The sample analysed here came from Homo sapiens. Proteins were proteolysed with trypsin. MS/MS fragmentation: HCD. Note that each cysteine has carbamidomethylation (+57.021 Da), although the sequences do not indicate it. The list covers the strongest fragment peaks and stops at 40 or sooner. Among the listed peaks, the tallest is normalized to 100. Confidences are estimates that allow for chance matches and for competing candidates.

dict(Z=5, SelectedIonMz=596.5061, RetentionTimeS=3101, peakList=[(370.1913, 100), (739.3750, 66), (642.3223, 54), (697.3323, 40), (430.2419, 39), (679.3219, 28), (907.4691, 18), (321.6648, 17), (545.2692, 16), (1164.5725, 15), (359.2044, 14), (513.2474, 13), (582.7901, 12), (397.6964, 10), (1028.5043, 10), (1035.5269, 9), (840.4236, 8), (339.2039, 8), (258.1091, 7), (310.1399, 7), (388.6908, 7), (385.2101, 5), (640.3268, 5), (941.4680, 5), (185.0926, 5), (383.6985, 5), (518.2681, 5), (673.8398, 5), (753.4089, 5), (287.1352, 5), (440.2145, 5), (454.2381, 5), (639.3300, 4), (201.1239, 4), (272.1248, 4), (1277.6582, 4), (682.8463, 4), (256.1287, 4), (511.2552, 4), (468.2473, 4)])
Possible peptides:
- WPQTPSPLQELSAQSSVLSTTPPDAPSR isolated at M+1 (90%)
Chemical formula: C130H205N35O45
Calculated monoisotopic mass: 2976.4829 Da
Bonds covered: 14 of 27
Protein: Amphoterin-induced protein 3 (AMIGO3, Q86WK7)
Taxon: Homo sapiens
Observed mass: 2977.494 Da (M+1 peak)
Labelled peaks: y3 = 359.2044; y4 = 430.2419; y5 = 545.2692; y6 = 642.3223; y6^2 = 321.6648; y7 = 739.3750; y7^2 = 370.1913; y8 = 840.4236; y9 = 941.4680; y10 = 1028.5043; b4 = 513.2474; b6 = 697.3323; b8 = 907.4691; b9 = 1035.5269; b10 = 1164.5725; b11 = 1277.6582; b6-18 = 679.3219; int PS = 185.0926; int LS = 201.1239; int APS = 256.1287; int QE = 258.1091; int SAQ = 287.1352; int PPD = 310.1399; int PLQ = 339.2039; int PLQE = 468.2473; int PQTPS = 511.2552